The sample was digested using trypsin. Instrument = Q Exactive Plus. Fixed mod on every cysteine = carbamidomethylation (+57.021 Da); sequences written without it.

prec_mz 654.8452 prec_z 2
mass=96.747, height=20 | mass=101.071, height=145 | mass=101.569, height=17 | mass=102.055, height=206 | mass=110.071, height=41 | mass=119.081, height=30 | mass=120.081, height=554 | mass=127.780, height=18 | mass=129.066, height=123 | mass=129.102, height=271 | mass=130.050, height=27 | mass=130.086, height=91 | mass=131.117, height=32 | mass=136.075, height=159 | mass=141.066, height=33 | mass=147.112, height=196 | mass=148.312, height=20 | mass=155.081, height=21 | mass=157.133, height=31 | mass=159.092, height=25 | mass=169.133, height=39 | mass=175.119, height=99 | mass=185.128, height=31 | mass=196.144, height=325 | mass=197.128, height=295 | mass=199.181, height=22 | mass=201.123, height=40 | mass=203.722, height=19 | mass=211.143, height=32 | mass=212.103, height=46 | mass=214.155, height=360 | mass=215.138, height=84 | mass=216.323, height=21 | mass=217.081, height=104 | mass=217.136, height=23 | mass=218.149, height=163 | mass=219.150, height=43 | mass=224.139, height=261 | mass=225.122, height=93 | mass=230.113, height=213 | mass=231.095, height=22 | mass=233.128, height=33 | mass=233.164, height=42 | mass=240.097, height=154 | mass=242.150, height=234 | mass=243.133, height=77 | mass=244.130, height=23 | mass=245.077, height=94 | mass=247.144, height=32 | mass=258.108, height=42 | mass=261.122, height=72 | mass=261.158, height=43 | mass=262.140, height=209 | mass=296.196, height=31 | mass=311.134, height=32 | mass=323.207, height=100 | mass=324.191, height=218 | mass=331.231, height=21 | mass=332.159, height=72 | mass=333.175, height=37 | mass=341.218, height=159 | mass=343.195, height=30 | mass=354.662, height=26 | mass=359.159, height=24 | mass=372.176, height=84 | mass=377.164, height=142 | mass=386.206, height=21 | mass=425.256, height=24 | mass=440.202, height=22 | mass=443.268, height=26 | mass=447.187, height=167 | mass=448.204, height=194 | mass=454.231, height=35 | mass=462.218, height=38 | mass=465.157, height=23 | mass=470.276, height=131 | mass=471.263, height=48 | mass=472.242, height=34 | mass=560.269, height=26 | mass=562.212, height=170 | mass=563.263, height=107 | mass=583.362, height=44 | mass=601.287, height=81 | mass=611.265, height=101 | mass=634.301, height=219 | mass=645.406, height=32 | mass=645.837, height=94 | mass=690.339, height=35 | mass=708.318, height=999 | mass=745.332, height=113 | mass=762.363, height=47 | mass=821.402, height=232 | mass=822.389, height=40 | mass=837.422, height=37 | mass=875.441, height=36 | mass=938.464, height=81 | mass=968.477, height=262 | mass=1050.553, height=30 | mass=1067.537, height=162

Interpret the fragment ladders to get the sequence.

The 2+ precursor at m/z 654.8452 corresponds to a neutral mass of 1307.676 Da.

Reading the y ions from the C-terminus, with water plus a proton (19.018) as the start:
y1 147.112: +128.094 = K
y2 262.140: +115.028 = D
y3 377.164: +115.024 = D
y4 448.204: +71.040 = A
y5 611.265: +163.061 = Y
y6 708.318: +97.053 = P
y7 821.402: +113.084 = L/I
y8 968.477: +147.075 = F
y9 1067.537: +99.060 = V
From the last y ion up to MH+: 241.15 = tentatively L/I + Q, order unknown

The b series goes from the N-terminus, and its starting value is a proton (1.007):
b2 242.150: +241.143 = tentatively L/I + Q, order unknown
b3 341.218: +99.068 = V

Result: [gap 241.143]VFLPYADDK, incomplete where a mass is shown. Leu and Ile weigh the same, so both are written L.

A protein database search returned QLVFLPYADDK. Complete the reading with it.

Gap 241.143 -> QL (241.143)
Its calculated mass is 1307.676 Da, and the precursor gives 1307.676.

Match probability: 99%
Ions assigned: y(6) 708.318 | Imm-F 120.081 | a(2) 214.155 | y(1)-H2O 129.102 | y(8) 968.477 | b(2)-H2O 224.139 | b(2) 242.150 | y(7) 821.402 | b(3)-NH3 324.191 | y(2) 262.140 | y(1) 147.112 | y(4) 448.204 | int(PYADD) 562.212 | int(PYAD) 447.187 | y(9) 1067.537 | b(3) 341.218 | Imm-Y 136.075 | a(1) 101.071 | y(3) 377.164 | b(4)-H2O 470.276 | y(5) 611.265 | b(3)-H2O 323.207 | p-H2O++ 645.837 | b(2)-NH3 225.122 | y(1)-NH3 130.086 | int(PYA) 332.159 | int(PY) 261.122 | b(4)-NH3 471.263 | b(5)-H2O 583.362 | int(FL) 261.158 | int(VF-CO) 219.150 | int(FL-CO) 233.164 | int(PY-CO) 233.128 | int(LP) 211.143 | int(VF) 247.144 | y(6)++ 354.662 | y(3)-H2O 359.159 | int(YADD) 465.157 | y(2)-H2O 244.130